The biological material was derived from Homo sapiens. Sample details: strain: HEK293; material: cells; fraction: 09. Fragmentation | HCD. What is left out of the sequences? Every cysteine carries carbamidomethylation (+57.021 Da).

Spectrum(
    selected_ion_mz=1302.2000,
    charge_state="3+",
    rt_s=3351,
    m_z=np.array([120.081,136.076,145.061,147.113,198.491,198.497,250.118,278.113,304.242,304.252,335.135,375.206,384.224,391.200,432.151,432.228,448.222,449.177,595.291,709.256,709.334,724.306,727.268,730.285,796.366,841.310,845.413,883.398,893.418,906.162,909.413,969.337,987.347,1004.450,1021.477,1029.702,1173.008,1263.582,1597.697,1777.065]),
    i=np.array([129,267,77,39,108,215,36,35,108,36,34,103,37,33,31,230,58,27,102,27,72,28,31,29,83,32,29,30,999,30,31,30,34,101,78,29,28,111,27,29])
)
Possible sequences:
#1 GGYGGGYDNYGGGNYGSGNYNDFGNYNQQPSNYGPMK picked at isotope +1 | 0.80
#2 another sequence or form | 0.20
Measured neutral mass: 3903.578 Da (M+1 peak)
Fragment annotation: 893.418 is y8, 136.076 is immonium Y, 432.228 is y4, 120.081 is immonium F, 1263.582 is y11, 375.206 is y3, 595.291 is y5, 1004.450 is y9-NH3, 796.366 is y7, 1021.477 is y9, 145.061 is int(GS), 709.334 is y6, 147.113 is y1, 250.118 is a3, 278.113 is b3, 335.135 is b4, 987.347 is b10-NH3, 841.310 is b9, 727.268 is b8, 1597.697 is y14, 709.256 is b8-H2O, 449.177 is b6